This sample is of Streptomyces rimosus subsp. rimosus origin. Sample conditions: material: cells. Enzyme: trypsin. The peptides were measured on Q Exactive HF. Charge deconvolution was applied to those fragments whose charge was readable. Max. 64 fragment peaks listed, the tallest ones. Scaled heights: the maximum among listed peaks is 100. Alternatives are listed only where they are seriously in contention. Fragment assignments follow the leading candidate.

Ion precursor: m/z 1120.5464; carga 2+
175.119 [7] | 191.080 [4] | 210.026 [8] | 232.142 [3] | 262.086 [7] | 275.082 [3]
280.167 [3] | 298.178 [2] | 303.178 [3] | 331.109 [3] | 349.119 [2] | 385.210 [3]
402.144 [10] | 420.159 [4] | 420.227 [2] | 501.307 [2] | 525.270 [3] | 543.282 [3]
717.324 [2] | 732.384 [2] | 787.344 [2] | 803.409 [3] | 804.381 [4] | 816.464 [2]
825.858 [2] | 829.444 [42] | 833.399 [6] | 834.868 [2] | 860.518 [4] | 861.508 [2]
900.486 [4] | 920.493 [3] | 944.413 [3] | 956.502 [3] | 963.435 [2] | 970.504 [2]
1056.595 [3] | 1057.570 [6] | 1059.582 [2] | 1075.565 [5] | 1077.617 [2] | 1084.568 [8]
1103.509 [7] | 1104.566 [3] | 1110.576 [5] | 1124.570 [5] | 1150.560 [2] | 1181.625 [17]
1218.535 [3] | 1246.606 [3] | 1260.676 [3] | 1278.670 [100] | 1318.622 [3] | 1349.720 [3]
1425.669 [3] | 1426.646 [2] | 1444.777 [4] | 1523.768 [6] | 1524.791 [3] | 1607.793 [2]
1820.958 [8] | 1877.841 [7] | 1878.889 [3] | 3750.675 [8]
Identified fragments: 262.086 -> b2 | 280.167 -> int(PSI-18) | 298.178 -> int(PSI) | 331.109 -> b3-18 | 349.119 -> b3 | 385.210 -> int(PSIS) | 402.144 -> b4-18 | 420.159 -> b4 | 543.282 -> int(PSISSA) | 717.324 -> b7 | 732.384 -> y8 | 787.344 -> b8-17 | 829.444 -> y9 | 900.486 -> y10 | 944.413 -> b10-18 | 1084.568 -> y12 | 1181.625 -> y13 | 1260.676 -> y14-18 | 1278.670 -> y14 | 1349.720 -> y15 | 1523.768 -> y17 | 1820.958 -> y20
Ranking:
- M[+15.9949]NSAPSISSAPPPSAPPASSVSGK (0.90)
Chemical formula: C94H154N26O35S
Calculated mass: 2239.0791 Da
Error: -0.4 ppm
Bonds covered: 11 of 23
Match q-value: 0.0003
Protein match: Phosphate transport system permease protein (pstC, A0ABY3Z1I2)
Species: Streptomyces rimosus
Measured neutral mass: 2239.078 Da